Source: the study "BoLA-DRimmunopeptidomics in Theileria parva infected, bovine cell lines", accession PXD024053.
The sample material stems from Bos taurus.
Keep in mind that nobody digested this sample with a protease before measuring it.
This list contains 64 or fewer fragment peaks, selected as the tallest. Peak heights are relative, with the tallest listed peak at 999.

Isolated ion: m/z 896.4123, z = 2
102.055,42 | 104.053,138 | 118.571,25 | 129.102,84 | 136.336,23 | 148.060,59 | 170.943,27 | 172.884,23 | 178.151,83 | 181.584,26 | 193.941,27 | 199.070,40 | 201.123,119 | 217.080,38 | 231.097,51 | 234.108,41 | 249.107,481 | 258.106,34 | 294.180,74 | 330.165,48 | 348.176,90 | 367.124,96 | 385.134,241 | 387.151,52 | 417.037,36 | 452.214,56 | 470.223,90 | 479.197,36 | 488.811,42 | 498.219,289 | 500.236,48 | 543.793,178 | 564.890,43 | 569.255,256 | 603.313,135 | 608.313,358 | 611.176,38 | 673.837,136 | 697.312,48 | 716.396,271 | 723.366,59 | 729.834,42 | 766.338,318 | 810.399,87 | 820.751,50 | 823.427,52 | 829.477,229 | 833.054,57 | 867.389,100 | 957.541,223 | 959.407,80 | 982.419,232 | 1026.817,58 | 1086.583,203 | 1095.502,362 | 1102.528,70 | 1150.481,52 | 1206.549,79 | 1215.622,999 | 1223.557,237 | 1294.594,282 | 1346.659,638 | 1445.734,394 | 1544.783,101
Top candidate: (-17.03)-QGSELAQIDTPEDMKF
Assignment confidence: firm, 99%
Mods: cyclisation to pyroglutamate on the N-terminus
Molecular formula: C77H118N18O29S
Calculated mass: 1790.8033 Da
Mass error: +3.8 ppm
Share of listed intensity explained: 33%
Protein match: C-type lectin domain family 2 member A (LOC100847268, G3N0Y6)
Position in protein: 92-107
Residues the ladder does not order: Q1-E4, P11-M14, K15-F16
Annotation:
102.055,42 immonium E | 104.053,138 immonium M | 118.571,25 ? | 129.102,84 ? | 136.336,23 ? | 148.060,59 ? | 170.943,27 ? | 172.884,23 ? | 178.151,83 ? | 181.584,26 ? | 193.941,27 ? | 199.070,40 ? | 201.123,119 ? | 217.080,38 ? | 231.097,51 ? | 234.108,41 ? | 249.107,481 ? | 258.106,34 ? | 294.180,74 y2 | 330.165,48 int. SEL | 348.176,90 ? | 367.124,96 b4-H2O | 385.134,241 b4 | 387.151,52 ? | 417.037,36 ? | 452.214,56 ? | 470.223,90 a5 | 479.197,36 ? | 488.811,42 ? | 498.219,289 b5 | 500.236,48 ? | 543.793,178 ? | 564.890,43 ? | 569.255,256 b6 | 603.313,135 ? | 608.313,358 ? | 611.176,38 ? | 673.837,136 ? | 697.312,48 b7 | 716.396,271 ? | 723.366,59 ? | 729.834,42 ? | 766.338,318 y6 | 810.399,87 b8 | 820.751,50 ? | 823.427,52 ? | 829.477,229 ? | 833.054,57 ? | 867.389,100 y7 | 957.541,223 ? | 959.407,80 ? | 982.419,232 y8 | 1026.817,58 ? | 1086.583,203 ? | 1095.502,362 y9 | 1102.528,70 ? | 1150.481,52 ? | 1206.549,79 ? | 1215.622,999 ? | 1223.557,237 y10 | 1294.594,282 y11 | 1346.659,638 ? | 1445.734,394 ? | 1544.783,101 ?
Likely also present: LPQTYIIQEEMVVTE/2 at m/z 896.96, with 148.060 [y1]; 249.107 [y2]; 348.176 [y3]; 603.313 [b5]; 716.396 [b6]; 829.477 [b7]; 957.541 [b8]; 1086.583 [b9]; 1215.622 [b10]; 1346.659 [b11]; 1445.734 [b12]